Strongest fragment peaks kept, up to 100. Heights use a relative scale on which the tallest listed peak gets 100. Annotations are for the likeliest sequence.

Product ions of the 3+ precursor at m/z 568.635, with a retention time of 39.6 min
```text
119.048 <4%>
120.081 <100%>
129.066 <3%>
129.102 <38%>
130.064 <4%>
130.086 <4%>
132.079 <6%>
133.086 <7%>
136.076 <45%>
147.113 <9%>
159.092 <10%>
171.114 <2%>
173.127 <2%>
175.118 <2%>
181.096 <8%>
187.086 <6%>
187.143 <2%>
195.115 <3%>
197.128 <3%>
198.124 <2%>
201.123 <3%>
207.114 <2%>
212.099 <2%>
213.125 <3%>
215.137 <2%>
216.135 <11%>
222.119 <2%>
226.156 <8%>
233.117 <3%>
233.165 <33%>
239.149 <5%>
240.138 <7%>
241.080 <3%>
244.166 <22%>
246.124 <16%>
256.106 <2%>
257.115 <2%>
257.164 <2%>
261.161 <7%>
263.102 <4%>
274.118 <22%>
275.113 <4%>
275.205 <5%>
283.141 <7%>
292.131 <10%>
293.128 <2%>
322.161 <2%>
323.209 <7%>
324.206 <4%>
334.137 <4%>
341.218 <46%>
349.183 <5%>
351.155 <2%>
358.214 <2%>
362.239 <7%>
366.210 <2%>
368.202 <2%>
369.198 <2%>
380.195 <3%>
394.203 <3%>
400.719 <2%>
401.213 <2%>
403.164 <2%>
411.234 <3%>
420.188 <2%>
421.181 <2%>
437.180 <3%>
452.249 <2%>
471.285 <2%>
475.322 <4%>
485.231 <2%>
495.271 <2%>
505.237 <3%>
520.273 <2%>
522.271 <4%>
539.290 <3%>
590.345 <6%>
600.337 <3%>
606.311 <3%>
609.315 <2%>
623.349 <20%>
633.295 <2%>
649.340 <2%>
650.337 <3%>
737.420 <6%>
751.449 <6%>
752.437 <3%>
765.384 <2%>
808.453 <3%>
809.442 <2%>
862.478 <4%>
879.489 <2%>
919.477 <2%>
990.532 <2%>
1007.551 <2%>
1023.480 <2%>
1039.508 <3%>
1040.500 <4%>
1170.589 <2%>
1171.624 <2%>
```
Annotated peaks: 147.113 -> y(1)+; 244.166 -> y(2)+; 341.218 -> y(3)+; 171.114 -> y(3)++; 623.349 -> y(6)+; 751.449 -> y(7)+; 879.489 -> y(8)+; 1007.551 -> y(9)+; 129.102 -> y(1)-H2O+; 130.086 -> y(1)-NH3+; 226.156 -> y(2)-H2O+; 323.209 -> y(3)-H2O+; 452.249 -> y(4)-NH3+; 862.478 -> y(8)-NH3+; 990.532 -> y(9)-NH3+; 609.315 -> b(10)-H2O++; 283.141 -> int. PGQ; 380.195 -> int. PGQP; 411.234 -> int. QKPG; 420.188 -> int. YQQ; 136.076 -> imm Y; 159.092 -> imm W
Putative peptide: YLAWYQQKPGQPPK
Assignment confidence: 0.99
Modifications: none
Monoisotopic mass: 1702.8831 Da
Source protein: Immunoglobulin kappa variable 8-28 (Igkv8-28, A0A0G2JE47)
Protein positions: 58-71
Species: Mus musculus
Observed mass: 1702.883 Da
Cleavage: one end was not made by the enzyme
Order taken from the database: Y1-Y5, P9-Q11

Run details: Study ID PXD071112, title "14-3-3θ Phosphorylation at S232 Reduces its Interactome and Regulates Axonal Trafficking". The sample derives from Mus musculus. Proteins were proteolysed with trypsin. Tandem mass spectra were obtained on LTQ Orbitrap Velos by means of HCD fragmentation.